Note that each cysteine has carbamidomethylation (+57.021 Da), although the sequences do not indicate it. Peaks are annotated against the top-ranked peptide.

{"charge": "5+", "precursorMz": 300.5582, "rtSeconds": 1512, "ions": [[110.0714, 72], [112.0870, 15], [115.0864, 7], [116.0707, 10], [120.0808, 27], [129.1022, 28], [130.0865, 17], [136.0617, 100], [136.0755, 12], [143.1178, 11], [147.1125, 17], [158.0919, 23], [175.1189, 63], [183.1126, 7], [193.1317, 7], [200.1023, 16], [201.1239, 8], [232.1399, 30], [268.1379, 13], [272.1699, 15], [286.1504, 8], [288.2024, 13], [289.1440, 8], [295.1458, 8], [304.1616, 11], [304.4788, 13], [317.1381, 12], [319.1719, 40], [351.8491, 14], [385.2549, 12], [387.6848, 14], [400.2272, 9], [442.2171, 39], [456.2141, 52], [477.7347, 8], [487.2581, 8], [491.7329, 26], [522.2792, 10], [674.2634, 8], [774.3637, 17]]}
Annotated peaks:
ion	m/z
imm. H	110.0714
imm. R-NH3	112.0870
b2-NH3²⁺	120.0808
y1-NH3	158.0919
y1	175.1189
y2	232.1399
b7³⁺	304.4788
y3	319.1719
b6²⁺	387.6848
y4-H2O	400.2272
b12³⁺	442.2171
b7²⁺	456.2141
b8²⁺	491.7329
b4	522.2792
b6	774.3637
Peptide call: RVEHHDHAVVSGR - very high, 99%
Modifications: none
Elemental formula: C62H99N25O19
Theoretical neutral mass: 1497.7549 Da
Backbone bonds with an ion: 7 of 12
Neutral mass: 1497.755 Da

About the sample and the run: Sample organism: Mus musculus. Conditions of this sample: genotype: wild type. Proteolytic enzyme: trypsin. The spectra come from Q Exactive Plus, and fragmentation was by HCD.